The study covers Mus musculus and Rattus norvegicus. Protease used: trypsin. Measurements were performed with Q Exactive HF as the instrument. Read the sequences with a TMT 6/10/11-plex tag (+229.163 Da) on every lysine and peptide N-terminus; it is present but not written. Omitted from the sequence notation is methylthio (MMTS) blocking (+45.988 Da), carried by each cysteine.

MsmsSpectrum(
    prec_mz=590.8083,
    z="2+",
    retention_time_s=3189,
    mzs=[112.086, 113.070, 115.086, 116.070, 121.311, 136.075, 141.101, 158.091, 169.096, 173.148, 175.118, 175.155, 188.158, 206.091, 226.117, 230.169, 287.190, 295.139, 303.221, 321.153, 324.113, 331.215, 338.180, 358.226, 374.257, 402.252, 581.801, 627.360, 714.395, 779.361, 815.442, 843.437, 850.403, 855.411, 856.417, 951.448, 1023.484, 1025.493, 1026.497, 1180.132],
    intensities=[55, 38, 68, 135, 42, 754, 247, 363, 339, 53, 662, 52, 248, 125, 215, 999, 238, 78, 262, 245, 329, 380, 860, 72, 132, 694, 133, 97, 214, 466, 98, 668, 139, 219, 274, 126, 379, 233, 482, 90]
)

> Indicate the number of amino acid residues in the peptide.
9 amino acid residues.

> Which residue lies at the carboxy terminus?
Residue: arginine (R).

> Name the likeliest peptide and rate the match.
TAPAGSEYR (confidence 99%)

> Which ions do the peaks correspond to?
112.086 imm R-NH3 | 136.075 imm Y | 141.101 int AP-CO | 158.091 y1-NH3 | 169.096 int AP | 175.118 y1 | 226.117 int PAG | 230.169 intact tag | 303.221 a1 | 321.153 y2-NH3 | 331.215 b1 | 338.180 y2 | 374.257 a2 | 402.252 b2 | 581.801 precursor-H2O++ | 627.360 b5 | 714.395 b6 | 779.361 y7 | 815.442 a7 | 843.437 b7 | 850.403 y8

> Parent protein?
Pleiotropic regulator 1 (Plrg1, Q9WUC8, Rattus norvegicus), residues 141 to 149.

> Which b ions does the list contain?
b1, b2, b5, b6 and b7.

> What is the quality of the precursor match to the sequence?
Against the calculated m/z of 590.8116, the error is -5.6 ppm.